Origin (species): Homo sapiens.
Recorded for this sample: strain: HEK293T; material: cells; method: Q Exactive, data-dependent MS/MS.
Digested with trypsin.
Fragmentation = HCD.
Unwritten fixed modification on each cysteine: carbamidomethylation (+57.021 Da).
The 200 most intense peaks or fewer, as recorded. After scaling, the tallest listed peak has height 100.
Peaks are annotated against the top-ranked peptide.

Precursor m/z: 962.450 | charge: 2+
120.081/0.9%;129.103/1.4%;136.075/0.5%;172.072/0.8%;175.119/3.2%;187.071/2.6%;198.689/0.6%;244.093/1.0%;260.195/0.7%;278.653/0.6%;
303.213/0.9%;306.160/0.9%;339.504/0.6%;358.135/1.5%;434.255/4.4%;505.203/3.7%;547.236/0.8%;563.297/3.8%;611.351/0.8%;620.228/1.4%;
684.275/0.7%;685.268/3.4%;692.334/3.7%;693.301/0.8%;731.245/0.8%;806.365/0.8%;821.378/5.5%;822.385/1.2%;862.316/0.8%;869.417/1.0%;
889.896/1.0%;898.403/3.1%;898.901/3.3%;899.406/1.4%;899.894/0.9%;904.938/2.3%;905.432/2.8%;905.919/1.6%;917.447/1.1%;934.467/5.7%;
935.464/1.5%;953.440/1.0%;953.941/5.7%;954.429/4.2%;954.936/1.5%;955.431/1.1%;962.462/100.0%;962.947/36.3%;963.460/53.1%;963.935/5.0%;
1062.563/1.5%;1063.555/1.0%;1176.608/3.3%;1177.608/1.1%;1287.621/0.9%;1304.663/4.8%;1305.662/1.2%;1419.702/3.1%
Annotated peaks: F immonium 120.08; y1-H2O 129.10; int(GN) 172.07; b2 187.07; b3 244.09; y2 303.21; b4 358.14; y3 434.26; b5 505.20; y4 563.30; b6 620.23; y5 692.33; y6 821.38; y6 iso1 822.39; y14(2+) 869.42; y15(2+) 904.94; y15(2+) iso1 905.43; y7-NH3 917.45; y7 934.47; y7 iso1 935.46; precursor-H2O(2+) 953.44; precursor-NH3(2+) 953.94; y8 1062.56; y9 1176.61; y9 iso1 1177.61; y10-NH3 1287.62; y10 1304.66; y10 iso1 1305.66; y11 1419.70
Call: DAGNFDQNKLEEEMRK, probability 0.99
Chemical formula: C79H126N24O30S
Explained intensity: 23%
From protein: Probable ATP-dependent RNA helicase DDX46 (DDX46, Q7L014)
Position in protein: 147-162
Neutral mass: 1922.885 Da